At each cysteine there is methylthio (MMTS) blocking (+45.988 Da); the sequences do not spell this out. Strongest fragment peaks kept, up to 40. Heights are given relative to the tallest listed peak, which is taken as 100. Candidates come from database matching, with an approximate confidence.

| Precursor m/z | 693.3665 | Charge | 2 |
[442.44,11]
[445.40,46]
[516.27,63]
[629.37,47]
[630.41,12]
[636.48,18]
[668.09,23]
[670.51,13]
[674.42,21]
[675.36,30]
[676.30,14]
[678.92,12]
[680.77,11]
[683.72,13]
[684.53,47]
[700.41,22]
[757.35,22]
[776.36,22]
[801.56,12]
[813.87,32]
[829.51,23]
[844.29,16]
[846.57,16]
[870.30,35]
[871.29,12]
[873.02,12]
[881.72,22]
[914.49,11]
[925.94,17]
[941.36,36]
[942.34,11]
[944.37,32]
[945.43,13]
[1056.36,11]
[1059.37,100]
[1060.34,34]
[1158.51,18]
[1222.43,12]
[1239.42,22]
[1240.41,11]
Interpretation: GGLVDDEALANALK
Est. probability: 99%
PTMs: none; Precursor mass error: -1.0 ppm; Stretches of unproven order: N11-L13
Ions assigned: 445.40 = y4 | 516.27 = y5 | 629.37 = y6 | 630.41 = y6 M+1 | 636.48 = y12 2+ | 668.09 = b7-H2O | 684.53 = parent-H2O 2+ | 700.41 = y7 | 757.35 = b8 | 829.51 = y8 | 870.30 = b9 | 871.29 = b9 M+1 | 941.36 = b10 | 942.34 = b10 M+1 | 944.37 = y9 | 945.43 = y9 M+1 | 1059.37 = y10 | 1060.34 = y10 M+1 | 1158.51 = y11 | 1222.43 = b13-NH3 | 1239.42 = b13 | 1240.41 = b13 M+1

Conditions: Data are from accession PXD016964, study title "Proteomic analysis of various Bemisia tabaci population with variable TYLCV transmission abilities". In terms of species, the sample is from Bemisia tabaci. The enzyme used for digestion was trypsin. The mass spectrometer was LTQ Orbitrap Velos. Fragment tolerance: 0.5 m/z.